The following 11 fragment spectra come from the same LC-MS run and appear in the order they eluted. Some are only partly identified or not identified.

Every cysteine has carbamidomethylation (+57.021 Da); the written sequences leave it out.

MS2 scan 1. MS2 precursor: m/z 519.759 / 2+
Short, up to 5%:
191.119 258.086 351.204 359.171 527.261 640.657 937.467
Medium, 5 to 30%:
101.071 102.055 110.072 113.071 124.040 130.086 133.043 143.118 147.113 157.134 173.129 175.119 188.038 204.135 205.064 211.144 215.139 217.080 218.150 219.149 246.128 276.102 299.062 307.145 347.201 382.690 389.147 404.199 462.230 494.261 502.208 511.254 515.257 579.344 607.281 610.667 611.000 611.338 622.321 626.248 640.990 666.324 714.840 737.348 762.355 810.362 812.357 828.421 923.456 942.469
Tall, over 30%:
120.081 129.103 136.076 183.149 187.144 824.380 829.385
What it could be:
  TLSDQFEAK (firm, 98%)
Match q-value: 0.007
Assigned peaks: Q immonium (101.07); E immonium (102.06); F immonium (120.08); y1-H2O (129.10); y1-NH3 (130.09); y1 (147.11); a2 (187.14); b2 (215.14); y2 (218.15); y4 (494.26); y5 (622.32); y6 (737.35); y7 (824.38); y8 (937.47)

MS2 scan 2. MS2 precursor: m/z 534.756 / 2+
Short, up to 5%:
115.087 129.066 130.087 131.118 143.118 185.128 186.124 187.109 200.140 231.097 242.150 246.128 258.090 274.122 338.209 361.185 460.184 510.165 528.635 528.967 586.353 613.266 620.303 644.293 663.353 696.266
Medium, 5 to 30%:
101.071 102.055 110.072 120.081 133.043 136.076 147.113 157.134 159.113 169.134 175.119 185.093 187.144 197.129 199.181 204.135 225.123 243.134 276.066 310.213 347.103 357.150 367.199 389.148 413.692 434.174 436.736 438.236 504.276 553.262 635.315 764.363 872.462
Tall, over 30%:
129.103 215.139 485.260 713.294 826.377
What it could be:
  ELICDAYGK (firm, 99%)
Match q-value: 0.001
Assigned peaks: a1 (102.06); y1-H2O (129.10); y1-NH3 (130.09); C(cam) immonium (133.04); Y immonium (136.08); y1 (147.11); y2-H2O (186.12); y2-NH3 (187.11); y2 (204.14); a2 (215.14); b2-H2O (225.12); b2 (243.13); IC-CO internal (246.13); IC internal (274.12); CD internal (276.07); b3-H2O (338.21); CDA internal (347.10); y6++ (357.15); y3 (367.20); ICD internal (389.15); y7++ (413.69); y4 (438.24); ICDA internal (460.18); CDAY internal (510.17); y5 (553.26); b5-H2O (613.27); y6-NH3 (696.27); y6 (713.29); y7 (826.38)

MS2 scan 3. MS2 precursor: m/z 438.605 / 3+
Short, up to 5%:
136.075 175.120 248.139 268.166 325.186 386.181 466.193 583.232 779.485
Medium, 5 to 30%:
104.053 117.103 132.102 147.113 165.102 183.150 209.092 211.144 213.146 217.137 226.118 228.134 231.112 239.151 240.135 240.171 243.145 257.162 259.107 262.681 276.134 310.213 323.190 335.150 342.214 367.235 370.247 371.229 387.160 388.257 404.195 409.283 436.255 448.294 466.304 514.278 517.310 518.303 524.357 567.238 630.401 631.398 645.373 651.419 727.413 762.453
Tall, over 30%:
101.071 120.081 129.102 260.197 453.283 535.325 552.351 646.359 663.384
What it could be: unidentified

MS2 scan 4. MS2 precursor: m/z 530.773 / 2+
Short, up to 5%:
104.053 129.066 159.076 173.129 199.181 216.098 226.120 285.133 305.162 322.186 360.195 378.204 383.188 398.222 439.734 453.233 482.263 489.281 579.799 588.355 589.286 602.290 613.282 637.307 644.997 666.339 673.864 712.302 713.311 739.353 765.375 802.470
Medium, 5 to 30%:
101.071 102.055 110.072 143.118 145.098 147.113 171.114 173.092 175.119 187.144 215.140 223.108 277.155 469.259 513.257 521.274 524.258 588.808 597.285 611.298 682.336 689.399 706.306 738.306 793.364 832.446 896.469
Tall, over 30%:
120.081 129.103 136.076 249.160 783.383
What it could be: no confident match

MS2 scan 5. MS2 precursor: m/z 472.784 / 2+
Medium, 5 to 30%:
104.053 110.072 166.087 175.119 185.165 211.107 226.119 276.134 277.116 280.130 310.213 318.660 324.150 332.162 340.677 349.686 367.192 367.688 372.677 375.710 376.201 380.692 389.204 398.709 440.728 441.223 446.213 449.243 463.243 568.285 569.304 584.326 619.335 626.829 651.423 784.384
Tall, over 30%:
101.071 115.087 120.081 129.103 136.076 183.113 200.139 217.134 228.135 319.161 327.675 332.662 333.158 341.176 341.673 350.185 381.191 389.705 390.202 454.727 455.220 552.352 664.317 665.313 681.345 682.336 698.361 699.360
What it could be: none found

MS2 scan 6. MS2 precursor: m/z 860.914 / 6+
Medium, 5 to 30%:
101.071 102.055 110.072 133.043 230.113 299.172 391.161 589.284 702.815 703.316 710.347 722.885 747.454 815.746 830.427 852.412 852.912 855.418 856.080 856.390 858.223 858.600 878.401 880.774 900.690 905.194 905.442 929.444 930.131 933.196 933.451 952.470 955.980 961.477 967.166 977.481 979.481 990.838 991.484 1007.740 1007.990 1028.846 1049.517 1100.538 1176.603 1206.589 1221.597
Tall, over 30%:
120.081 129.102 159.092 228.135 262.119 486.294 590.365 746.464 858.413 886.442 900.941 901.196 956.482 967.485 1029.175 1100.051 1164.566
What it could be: no reliable match

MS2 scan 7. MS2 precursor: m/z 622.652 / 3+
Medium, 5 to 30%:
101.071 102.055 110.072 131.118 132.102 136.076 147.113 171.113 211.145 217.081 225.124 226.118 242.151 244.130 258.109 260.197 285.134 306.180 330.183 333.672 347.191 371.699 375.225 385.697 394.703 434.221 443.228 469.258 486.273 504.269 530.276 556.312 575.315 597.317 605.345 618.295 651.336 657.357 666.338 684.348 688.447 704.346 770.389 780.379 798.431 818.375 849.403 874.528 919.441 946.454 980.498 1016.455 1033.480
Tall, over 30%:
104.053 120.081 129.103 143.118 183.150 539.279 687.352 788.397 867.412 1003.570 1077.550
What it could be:
  GLKEQMTPLSEFEDKL picked at isotope +1 (good, 90%)
Assigned peaks: Q immonium (101.07); E immonium (102.06); M immonium (104.05); F immonium (120.08); y1 (132.10); a2 (143.12); b2 (171.11); PL-CO internal (183.15); PL internal (211.15); SE internal (217.08); DK internal (244.13); EQ internal (258.11); y2 (260.20); y3 (375.23); b7-H2O++ (385.70); b7++ (394.70); b8-H2O++ (434.22); b8++ (443.23); y4 (504.27); y9-H2O++ (530.28); y9++ (539.28); b5 (556.31); y5 (651.34); b6 (687.35); b7-H2O (770.39); y6 (780.38); b7 (788.40); y7-H2O (849.40); y7 (867.41); y8 (980.50); y9 (1077.55)
Further peaks fit a co-eluting peptide: HFLAQSFNTNEDIAEK (3+, m/z 621.97): y1 (147.11); b2 (285.13); y3 (347.19); b4 (469.26); b5 (597.32); b6 (684.35); y6 (704.35); y8 (919.44); y9 (1033.48)

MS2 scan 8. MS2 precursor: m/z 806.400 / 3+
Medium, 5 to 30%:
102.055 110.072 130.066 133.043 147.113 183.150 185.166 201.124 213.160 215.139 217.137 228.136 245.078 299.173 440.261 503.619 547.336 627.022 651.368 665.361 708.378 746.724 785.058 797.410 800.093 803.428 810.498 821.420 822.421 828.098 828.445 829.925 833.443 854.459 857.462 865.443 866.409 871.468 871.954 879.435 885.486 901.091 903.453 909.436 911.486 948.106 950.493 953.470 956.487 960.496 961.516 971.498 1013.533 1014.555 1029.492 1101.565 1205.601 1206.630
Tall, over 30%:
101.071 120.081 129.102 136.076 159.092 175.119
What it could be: not identified

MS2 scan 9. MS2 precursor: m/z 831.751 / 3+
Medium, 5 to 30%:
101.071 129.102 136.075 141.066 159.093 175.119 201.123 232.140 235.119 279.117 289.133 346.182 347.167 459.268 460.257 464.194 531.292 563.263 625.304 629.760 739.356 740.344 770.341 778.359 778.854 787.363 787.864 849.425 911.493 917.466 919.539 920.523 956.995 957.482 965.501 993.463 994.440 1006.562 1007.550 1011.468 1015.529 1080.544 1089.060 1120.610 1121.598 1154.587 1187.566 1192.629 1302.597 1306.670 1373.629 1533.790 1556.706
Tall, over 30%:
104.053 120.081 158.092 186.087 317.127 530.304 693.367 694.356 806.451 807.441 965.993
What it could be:
  NAMFVPHYNLNANSIIYALNGR picked at isotope +1 (good, 90%)
Assigned peaks: M immonium (104.05); F immonium (120.08); Y immonium (136.08); a2 (158.09); y1 (175.12); b2 (186.09); SI internal (201.12); y2 (232.14); PH internal (235.12); MF internal (279.12); a3 (289.13); b3 (317.13); y3 (346.18); y4 (459.27); b4 (464.19); y5 (530.30); b5 (563.26); PHYNL internal (625.30); y6 (693.37); PHYNLN internal (739.36); b14-H2O++ (778.36); b14-NH3++ (778.85); b14++ (787.36); b14++ iso1 (787.86); y7 (806.45); y8 (919.54); y17-NH3++ (957.00); y17++ (965.50); y9 (1006.56); y10 (1120.61); b10 (1187.57); b14-NH3 (1556.71)

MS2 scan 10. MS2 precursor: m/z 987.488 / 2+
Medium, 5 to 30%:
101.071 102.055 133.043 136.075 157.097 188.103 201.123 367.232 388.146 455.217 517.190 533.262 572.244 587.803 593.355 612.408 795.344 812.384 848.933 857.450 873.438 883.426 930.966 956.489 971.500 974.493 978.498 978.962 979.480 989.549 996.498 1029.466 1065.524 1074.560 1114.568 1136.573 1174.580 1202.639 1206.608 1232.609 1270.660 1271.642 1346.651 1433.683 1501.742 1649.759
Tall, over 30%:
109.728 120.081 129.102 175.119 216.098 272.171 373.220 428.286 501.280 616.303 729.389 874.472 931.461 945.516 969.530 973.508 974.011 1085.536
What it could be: none found

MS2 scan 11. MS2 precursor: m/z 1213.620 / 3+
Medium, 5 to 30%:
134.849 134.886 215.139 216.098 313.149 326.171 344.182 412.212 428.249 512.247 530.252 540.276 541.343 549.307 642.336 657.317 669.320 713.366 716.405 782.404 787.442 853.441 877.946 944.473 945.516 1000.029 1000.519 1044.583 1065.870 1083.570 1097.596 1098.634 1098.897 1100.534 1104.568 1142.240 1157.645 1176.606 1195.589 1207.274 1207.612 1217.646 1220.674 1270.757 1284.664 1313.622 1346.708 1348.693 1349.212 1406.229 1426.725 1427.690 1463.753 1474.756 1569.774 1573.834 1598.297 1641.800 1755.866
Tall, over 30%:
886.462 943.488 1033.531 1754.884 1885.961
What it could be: no confident match

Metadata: Recorded for this sample: material: tempeh; extract: SDS lysate, S-Trap tryptic peptides. enzyme=trypsin. The instrument in this experiment was Orbitrap Exploris 480; ions were fragmented by HCD.